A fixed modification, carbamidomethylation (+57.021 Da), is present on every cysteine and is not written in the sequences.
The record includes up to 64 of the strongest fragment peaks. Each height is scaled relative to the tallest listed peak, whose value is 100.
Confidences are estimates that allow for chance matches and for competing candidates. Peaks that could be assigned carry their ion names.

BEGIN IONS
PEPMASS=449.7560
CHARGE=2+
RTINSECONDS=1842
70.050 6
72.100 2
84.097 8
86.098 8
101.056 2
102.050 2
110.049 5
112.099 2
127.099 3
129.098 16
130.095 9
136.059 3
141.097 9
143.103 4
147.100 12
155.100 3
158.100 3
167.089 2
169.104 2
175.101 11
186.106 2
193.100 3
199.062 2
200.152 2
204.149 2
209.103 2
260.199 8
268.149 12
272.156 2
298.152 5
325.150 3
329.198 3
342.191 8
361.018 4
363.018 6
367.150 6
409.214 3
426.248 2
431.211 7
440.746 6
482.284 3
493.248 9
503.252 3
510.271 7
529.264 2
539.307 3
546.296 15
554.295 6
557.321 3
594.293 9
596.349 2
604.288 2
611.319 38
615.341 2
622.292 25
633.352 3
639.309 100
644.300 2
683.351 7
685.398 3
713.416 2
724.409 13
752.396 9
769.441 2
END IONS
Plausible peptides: no reliable match

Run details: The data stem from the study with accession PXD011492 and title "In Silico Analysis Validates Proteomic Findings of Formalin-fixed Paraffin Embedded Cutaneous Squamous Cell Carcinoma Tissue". Source species: Homo sapiens. The study profiles the proteome of cutaneous squamous cell carcinoma against normal skin using formalin-fixed paraffin-embedded, laser-capture microdissected tissue. Tumor and matched normal skin from the same patients were analysed by label-free LC-MS/MS, and the altered proteins were checked against public protein and gene expression databases. Conditions of this sample: material: skin tissue, formalin-fixed paraffin-embedded, laser-capture microdissected; clinical group: cutaneous squamous cell carcinoma tumor. For digestion, trypsin was used. Instrument of acquisition: LTQ Orbitrap.